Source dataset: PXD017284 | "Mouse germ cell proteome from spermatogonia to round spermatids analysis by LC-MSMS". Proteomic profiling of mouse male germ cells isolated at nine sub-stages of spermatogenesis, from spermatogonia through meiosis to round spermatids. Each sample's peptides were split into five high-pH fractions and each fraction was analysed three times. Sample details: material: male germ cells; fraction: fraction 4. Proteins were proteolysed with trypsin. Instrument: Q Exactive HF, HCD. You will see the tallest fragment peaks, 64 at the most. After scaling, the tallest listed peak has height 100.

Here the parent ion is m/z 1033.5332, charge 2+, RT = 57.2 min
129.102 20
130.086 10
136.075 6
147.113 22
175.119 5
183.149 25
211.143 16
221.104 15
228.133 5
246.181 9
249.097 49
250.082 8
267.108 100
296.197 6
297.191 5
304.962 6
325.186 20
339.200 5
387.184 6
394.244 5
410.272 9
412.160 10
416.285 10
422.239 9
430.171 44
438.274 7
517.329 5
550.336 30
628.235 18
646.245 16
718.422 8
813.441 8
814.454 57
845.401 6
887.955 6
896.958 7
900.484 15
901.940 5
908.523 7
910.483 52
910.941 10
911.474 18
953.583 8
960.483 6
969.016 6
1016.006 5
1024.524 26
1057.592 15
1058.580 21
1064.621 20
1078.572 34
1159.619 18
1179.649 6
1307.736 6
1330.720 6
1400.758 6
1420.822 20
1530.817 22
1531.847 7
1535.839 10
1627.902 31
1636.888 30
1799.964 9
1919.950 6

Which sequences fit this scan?
EHYTDLKDRPFFTGLVK
How sure: high

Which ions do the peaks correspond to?
147.113	y1
246.181	y2
416.285	y4
517.329	y5
908.523	y8
1064.621	y9
1179.649	y10
1307.736	y11
1420.822	y12
1535.839	y13
1636.888	y14
1799.964	y15
900.484	y15++
969.016	y16++
267.108	b2
430.171	b3
646.245	b5
910.941	b15++
1919.950	b16
960.483	b16++
129.102	y1-H2O
130.086	y1-NH3
249.097	b2-H2O
412.160	b3-H2O
628.235	b5-H2O
845.401	b14-H2O++
901.940	b15-H2O++
1024.524	parent-H2O++
136.075	imm(Y)